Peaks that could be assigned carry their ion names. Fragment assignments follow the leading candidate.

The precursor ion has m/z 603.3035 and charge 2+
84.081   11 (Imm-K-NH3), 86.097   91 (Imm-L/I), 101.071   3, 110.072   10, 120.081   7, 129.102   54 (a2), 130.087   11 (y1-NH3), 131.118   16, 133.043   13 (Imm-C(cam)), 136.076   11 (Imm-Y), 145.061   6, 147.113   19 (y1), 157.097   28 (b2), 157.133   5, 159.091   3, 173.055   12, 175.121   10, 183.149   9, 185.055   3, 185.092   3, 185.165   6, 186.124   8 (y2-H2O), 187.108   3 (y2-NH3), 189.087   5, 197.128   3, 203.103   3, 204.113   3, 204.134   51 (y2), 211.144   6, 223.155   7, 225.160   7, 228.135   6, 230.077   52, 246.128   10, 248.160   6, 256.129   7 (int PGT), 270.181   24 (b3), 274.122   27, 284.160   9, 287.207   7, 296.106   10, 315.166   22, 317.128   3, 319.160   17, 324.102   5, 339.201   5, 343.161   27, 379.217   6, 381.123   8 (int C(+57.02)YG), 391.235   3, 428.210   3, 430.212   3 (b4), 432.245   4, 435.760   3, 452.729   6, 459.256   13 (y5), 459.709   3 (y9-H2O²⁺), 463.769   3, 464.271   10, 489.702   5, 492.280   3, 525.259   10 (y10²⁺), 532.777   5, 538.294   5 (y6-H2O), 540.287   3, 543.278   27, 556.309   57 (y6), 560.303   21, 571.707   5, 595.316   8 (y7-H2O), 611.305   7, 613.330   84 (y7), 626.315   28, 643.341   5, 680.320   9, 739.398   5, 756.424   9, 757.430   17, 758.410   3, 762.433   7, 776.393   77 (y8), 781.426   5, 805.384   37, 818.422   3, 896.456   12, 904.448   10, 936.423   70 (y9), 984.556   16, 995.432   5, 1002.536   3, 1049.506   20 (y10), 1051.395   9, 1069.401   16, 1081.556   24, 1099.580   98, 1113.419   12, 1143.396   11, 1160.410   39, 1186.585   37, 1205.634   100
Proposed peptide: GVLC(+57.02)YGPPGTGK, firm
Mods: carbamidomethylation on C4
Molecular formula: C53H84N14O16S
Error: +1.2 ppm
Intensity explained: 42%
Bonds covered: 8 of 11
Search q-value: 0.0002
Protein match: 26S proteasome regulatory subunit 7 homolog A (RPT1A, Q9SSB5)
Order taken from the database: G1-V2, P8-T10

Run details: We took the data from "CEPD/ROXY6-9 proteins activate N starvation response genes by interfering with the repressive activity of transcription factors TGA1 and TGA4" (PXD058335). Organism(s): Arabidopsis thaliana. Proximity labeling (TurboID) was used to identify proteins near the glutaredoxin-like protein ROXY9/CEPD in Arabidopsis roots, to understand how CEPDs activate nitrogen starvation response genes through TGA1/TGA4 transcription factors. Roots from UBQ10:HA2-TurboID-ROXY9 lines (cepd quadruple mutant background) and a UBQ10:HA2-TurboID control line, grown under full-nutrition or full-to-low nitrogen transfer regimes, were biotin-labeled in 4 independent experiments. Recorded for this sample: strain: Col-0; material: root; treatment: biotin 150 µM, 1 h; extract: streptavidin pull-down of biotinylated proteins. The digest was prepared with trypsin. Instrument used: Q Exactive HF. Multiply charged fragments may be listed at their singly charged m/z, since the data were charge-deconvoluted.